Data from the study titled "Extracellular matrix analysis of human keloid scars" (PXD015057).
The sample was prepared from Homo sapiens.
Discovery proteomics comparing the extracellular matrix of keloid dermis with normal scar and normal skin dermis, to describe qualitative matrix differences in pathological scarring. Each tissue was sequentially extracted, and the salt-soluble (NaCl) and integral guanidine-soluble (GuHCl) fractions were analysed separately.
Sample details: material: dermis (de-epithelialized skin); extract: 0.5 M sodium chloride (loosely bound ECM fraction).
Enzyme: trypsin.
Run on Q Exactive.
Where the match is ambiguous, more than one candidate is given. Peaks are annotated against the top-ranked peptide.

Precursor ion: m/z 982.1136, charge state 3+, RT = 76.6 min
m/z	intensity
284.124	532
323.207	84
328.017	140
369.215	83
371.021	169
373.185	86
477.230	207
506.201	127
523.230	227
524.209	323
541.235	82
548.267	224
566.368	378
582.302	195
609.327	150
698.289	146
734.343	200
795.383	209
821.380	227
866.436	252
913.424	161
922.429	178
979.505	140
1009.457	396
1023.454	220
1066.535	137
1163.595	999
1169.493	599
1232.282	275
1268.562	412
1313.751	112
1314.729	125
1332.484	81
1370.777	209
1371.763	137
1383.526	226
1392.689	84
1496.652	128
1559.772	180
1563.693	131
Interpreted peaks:
477.230 y4
548.267 y5
734.343 y6
821.380 y7
922.429 y8
1009.457 y9
1169.493 y10
1268.562 y11
1496.652 y13
541.235 b7
913.424 b10
1563.693 b15
523.230 b7-18
524.209 b7-17
373.185 internal PFQ
Match: GPGGNSAPFQLQM[Oxidation]FDIVC[Carbamidomethyl]STSWANTDK [90%]
Mods: oxidation on M13 and carbamidomethylation on C18; Calculated mass: 2943.3167 Da; Precursor mass error: +0.8 ppm; Matched intensity: 40%; Bonds covered: 12 of 26; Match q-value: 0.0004